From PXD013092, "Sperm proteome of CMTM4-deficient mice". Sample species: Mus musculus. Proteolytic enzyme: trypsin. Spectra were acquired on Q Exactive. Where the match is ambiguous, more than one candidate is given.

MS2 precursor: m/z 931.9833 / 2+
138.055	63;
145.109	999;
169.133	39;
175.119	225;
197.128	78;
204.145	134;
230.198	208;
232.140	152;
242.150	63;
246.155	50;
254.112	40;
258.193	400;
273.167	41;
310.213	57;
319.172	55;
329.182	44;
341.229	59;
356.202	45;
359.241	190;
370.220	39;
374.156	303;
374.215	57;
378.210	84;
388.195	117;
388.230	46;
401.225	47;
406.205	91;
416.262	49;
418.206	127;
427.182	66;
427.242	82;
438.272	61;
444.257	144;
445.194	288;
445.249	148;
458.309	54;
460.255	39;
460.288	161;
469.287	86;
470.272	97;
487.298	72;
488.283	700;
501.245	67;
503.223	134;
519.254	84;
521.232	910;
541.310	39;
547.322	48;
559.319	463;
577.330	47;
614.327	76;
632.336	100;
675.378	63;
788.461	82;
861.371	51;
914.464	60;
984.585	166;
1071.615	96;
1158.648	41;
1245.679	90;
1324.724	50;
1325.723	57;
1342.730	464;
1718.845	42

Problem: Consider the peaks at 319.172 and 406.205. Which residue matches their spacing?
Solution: Gap of 87.033 observed, consistent with residue mass 87.032 for serine (S).

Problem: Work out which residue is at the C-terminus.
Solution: The residue is arginine (R).

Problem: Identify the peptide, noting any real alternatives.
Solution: (itraq4)-SSSDPSSSPVLQTSLAR - 0.99

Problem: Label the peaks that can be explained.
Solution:
| m/z | ion |
|---|---|
| 145.11 | whole tag |
| 175.12 | y1 |
| 204.15 | a1 |
| 232.14 | b1 |
| 246.16 | y2 |
| 310.21 | int(PVL) |
| 319.17 | b2 |
| 341.23 | y3-H2O |
| 359.24 | y3 |
| 378.21 | a3 |
| 388.20 | b3-H2O |
| 406.21 | b3 |
| 438.27 | int(PVLQ) |
| 503.22 | b4-H2O |
| 521.23 | b4 |
| 547.32 | y5 |
| 675.38 | y6 |
| 788.46 | y7 |
| 861.37 | b8-H2O |
| 984.59 | y9 |
| 1071.62 | y10 |
| 1158.65 | y11 |
| 1245.68 | y12 |
| 1324.72 | y13-H2O |
| 1325.72 | y13-H2O isotope |
| 1342.73 | y13 |

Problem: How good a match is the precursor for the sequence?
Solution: The error is +0.9 ppm relative to the theoretical m/z of 931.9824.

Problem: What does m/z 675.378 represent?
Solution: Assignment for m/z 675.378: y6, i.e. the last 6 residues (QTSLAR), charge 1+.

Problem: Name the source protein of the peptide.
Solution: Importin-4 (Ipo4, Q8VI75), residues 736 to 752.

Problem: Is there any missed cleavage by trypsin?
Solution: There are none.